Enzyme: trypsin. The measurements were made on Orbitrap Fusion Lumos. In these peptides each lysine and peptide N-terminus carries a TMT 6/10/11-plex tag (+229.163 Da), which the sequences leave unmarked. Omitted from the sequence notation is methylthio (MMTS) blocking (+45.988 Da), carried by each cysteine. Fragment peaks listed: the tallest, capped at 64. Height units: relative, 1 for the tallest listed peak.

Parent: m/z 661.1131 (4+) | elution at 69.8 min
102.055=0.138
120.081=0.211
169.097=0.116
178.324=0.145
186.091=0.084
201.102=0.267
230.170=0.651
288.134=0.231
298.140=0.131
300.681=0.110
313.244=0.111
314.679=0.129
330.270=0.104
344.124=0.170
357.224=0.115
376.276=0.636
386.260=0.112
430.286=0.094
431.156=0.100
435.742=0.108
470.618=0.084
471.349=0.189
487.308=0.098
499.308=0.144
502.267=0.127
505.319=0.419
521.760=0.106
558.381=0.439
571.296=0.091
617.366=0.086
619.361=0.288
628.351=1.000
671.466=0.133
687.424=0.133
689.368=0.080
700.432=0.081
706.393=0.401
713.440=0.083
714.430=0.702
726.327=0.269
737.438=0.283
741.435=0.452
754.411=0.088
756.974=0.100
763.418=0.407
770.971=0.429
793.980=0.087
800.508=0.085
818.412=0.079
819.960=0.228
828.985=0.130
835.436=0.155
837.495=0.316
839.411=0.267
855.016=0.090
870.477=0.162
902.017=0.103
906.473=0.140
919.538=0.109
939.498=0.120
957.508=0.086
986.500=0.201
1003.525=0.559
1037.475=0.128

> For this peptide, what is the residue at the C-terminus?
That is lysine (K).

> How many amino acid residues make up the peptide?
Number of residues: 17.

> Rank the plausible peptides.
#1 SLS[+79.9663]ELESLKLPAESNEK (0.90)
#2 S[+79.9663]LSELESLKLPAESNEK (0.05)
The peaks do not settle the modification site.

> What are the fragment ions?
376.276,y1
505.319,y2
619.361,y3
706.393,y4
835.436,y5
906.473,y6
1003.525,y7
502.267,y7^2+
737.438,y9^2+
793.980,y10^2+
837.495,y11^2+
902.017,y12^2+
430.286,b2
726.327,b4
839.411,b5
763.418,b9^2+
819.960,b10^2+
487.308,y2-18
689.368,y4-17
818.412,y5-17
986.500,y7-17
828.985,y11-17^2+
499.308,b3-98
628.351,b4-98
741.435,b5-98
870.477,b6-98
957.508,b7-98
1037.475,b7-18
714.430,b9-98^2+
754.411,b9-18^2+
770.971,b10-98^2+
855.016,b12-98^2+
919.538,b13-98^2+
169.097,int(PA)
298.140,int(PAE)
471.349,int(LK)
558.381,int(SLK)
671.466,int(SLKL)
687.424,int(ESLK)
102.055,E immonium
230.170,whole tag

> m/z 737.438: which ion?
It is y9^2+ at m/z 737.438: the last 9 residues (KLPAESNEK), charge 2+.

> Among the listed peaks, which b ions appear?
b2, b4, b5, b9 and b10.